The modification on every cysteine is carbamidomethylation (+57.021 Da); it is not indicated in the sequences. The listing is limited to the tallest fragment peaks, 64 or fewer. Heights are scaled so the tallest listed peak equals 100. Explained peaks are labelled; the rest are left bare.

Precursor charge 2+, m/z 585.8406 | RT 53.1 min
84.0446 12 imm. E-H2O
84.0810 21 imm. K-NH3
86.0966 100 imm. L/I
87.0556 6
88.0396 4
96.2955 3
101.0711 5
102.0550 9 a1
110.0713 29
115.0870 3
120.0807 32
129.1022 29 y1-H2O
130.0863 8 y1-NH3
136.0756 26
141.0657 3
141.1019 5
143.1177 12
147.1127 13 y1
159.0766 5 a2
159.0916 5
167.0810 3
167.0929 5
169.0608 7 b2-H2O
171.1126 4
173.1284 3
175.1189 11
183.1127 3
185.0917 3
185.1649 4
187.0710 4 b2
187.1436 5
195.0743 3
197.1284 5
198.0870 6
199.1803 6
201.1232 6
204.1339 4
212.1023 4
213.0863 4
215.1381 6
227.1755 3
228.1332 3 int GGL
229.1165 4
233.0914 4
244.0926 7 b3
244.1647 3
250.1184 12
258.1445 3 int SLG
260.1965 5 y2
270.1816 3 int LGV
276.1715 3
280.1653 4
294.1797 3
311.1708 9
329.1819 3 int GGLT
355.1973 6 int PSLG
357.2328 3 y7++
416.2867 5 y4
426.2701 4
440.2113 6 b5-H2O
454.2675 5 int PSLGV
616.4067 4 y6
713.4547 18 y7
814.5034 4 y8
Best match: EGGLTPSLGVLK
Confidence: near certain, 99%
PTMs: none | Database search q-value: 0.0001 | Taxon: Escherichia coli

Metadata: Taxon: Escherichia coli. Proteins were cut into peptides with trypsin. Acquisition: HCD on Q Exactive.